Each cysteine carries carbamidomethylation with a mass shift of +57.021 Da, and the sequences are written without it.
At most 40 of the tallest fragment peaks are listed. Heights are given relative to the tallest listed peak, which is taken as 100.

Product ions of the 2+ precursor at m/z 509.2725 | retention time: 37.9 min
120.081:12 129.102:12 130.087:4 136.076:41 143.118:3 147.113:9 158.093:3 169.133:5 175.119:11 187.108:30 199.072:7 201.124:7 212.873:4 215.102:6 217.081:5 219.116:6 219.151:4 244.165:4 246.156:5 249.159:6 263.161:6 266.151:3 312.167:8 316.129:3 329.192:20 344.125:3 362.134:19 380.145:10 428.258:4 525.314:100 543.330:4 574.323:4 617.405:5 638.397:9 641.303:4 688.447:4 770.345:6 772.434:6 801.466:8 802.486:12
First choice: ESYLPVPGR (99%)
Mods: none | Theoretical neutral mass: 1016.5291 Da | Mass error: +1.3 ppm | Cleavages seen: 6 of 8 | Source protein: Uncharacterized protein CXorf49 (CXorf49, A8MYA2) | Position in protein: 249-257 | Species: Homo sapiens | Neutral mass: 1016.530 Da
Fragment annotation: 175.119 = y1; 329.192 = y3; 428.258 = y4; 525.314 = y5; 263.161 = y5++; 638.397 = y6; 801.466 = y7; 217.081 = b2; 380.145 = b3; 158.093 = y1-NH3; 312.167 = y3-NH3; 199.072 = b2-H2O; 362.134 = b3-H2O; 136.076 = imm Y

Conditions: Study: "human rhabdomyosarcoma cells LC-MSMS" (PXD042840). The sample was prepared from Homo sapiens. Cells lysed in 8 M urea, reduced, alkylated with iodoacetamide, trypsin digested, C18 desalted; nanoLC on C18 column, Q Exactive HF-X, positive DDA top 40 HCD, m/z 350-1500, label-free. Recorded for this sample: run type: blank. Digestion enzyme: trypsin. The method of fragmentation was HCD.